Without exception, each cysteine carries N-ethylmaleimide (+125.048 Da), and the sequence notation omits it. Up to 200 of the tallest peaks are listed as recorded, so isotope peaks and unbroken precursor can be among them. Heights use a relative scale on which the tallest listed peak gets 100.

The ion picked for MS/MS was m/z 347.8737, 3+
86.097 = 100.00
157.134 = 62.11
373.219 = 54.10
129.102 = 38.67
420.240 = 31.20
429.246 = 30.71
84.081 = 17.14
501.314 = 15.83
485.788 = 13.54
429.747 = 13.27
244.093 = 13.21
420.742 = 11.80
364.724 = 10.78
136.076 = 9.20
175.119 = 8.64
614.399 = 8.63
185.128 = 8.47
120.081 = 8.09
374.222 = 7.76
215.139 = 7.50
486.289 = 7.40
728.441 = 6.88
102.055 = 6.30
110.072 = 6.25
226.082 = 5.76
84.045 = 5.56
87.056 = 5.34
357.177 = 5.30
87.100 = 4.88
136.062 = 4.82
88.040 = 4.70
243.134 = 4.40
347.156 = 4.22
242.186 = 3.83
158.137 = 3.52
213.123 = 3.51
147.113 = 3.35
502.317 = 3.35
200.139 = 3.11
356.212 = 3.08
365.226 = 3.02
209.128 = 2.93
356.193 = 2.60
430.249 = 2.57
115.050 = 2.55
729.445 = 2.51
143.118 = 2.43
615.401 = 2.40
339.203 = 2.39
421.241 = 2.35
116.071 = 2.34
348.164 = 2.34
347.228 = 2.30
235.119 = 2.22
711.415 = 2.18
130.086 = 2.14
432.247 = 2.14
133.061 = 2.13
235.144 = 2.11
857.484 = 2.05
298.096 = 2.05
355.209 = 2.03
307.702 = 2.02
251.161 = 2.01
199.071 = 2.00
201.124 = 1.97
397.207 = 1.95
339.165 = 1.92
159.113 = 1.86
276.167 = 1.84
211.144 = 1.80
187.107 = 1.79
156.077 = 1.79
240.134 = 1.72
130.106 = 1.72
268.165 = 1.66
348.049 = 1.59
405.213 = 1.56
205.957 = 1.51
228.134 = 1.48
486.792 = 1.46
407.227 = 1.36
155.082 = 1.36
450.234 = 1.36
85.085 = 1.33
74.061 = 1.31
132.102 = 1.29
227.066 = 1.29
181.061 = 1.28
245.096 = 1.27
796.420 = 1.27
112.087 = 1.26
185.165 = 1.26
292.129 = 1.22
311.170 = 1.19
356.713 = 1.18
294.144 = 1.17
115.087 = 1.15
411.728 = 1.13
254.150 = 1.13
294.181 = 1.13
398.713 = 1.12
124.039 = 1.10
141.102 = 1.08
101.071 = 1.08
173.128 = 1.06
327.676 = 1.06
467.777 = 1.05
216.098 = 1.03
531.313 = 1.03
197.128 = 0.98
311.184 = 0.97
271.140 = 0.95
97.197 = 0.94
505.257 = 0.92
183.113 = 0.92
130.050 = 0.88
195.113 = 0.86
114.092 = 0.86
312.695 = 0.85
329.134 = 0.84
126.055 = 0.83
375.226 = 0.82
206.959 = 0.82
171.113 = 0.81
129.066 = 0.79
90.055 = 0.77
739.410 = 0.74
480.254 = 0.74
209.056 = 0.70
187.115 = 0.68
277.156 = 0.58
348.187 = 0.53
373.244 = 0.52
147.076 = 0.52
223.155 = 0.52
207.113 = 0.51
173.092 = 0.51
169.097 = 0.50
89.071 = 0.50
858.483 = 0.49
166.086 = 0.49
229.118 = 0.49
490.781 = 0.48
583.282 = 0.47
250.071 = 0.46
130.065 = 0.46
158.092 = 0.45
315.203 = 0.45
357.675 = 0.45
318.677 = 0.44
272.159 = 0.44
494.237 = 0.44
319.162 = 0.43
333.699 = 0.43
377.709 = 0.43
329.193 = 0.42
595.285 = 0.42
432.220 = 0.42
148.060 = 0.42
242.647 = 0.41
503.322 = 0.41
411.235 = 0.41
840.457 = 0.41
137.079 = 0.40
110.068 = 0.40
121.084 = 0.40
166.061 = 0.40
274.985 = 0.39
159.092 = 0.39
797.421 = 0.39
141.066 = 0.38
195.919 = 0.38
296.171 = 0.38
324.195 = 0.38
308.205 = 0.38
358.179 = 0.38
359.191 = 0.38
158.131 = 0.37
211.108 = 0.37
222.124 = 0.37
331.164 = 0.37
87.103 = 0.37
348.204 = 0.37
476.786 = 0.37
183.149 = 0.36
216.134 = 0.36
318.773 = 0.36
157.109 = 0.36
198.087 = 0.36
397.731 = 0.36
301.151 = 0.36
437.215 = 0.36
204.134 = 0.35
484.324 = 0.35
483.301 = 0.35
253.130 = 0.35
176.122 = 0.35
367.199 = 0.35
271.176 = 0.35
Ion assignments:
74.06 → Imm-T
84.05 → Imm-E-H2O
84.08 → Imm-K-NH3
85.09 → Imm-K-NH3 iso1
86.10 → Imm-L/I
87.06 → Imm-N
87.10 → Imm-L/I iso1
102.06 → Imm-E
112.09 → Imm-R-NH3
157.11 → y1-H2O
157.13 → a2
158.09 → y1-NH3
158.14 → a2 iso1
175.12 → y1
176.12 → y1 iso1
185.13 → b2
187.12 → y3^2
200.14 → internal NL-CO
215.14 → internal IE-CO
216.10 → internal EN-CO
226.08 → internal EN-H2O
228.13 → internal NL
242.19 → internal LK
242.65 → y4-NH3^2
243.13 → internal IE
244.09 → internal EN
245.10 → internal EN iso1
251.16 → y4^2
276.17 → y2
307.70 → y5^2
308.21 → y5^2 iso1
324.20 → y8^3
339.17 → internal IEN-H2O
355.21 → y3-H2O
356.19 → y3-NH3
356.21 → y6-NH3^2
356.71 → y6-NH3^2 iso1
357.18 → internal IEN
358.18 → internal IEN iso1
364.72 → y6^2
365.23 → y6^2 iso1
373.22 → y3
374.22 → y3 iso1
375.23 → y3 iso2
420.24 → y7-H2O^2
420.74 → y7-H2O^2 iso1
421.24 → y7-H2O^2 iso2
429.25 → y7^2
429.75 → y7^2 iso1
430.25 → y7^2 iso2
476.79 → y8-H2O^2
483.30 → y4-H2O
485.79 → y8^2
486.29 → y8^2 iso1
486.79 → y8^2 iso2
501.31 → y4
502.32 → y4 iso1
503.32 → y4 iso2
614.40 → y5
615.40 → y5 iso1
711.42 → y6-NH3
728.44 → y6
729.45 → y6 iso1
840.46 → y7-NH3
857.48 → y7
858.48 → y7 iso1
Leading candidate: AIENLKPTR (99%)
PTMs: none
Molecular formula: C45H80N14O14
Monoisotopic mass: 1040.5978 Da
Cleavages seen: 8 of 8
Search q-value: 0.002
Protein match: Nascent polypeptide-associated complex subunit alpha (icd-2, Q86S66)
Species: Caenorhabditis elegans
Precursor neutral mass: 1040.599 Da
Cleavage: one end was not made by the enzyme
Stretches of unproven order: none

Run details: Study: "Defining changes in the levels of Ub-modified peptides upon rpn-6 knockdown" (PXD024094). Material from Caenorhabditis elegans was analysed. Sample details: material: whole worms; genotype: wild type; time: day 5 of adulthood; extract: diGly (K-ε-GG) peptide enrichment; treatment: vector RNAi (control). For digestion, trypsin was used. Precursors were fragmented using HCD; instrument: Q Exactive HF.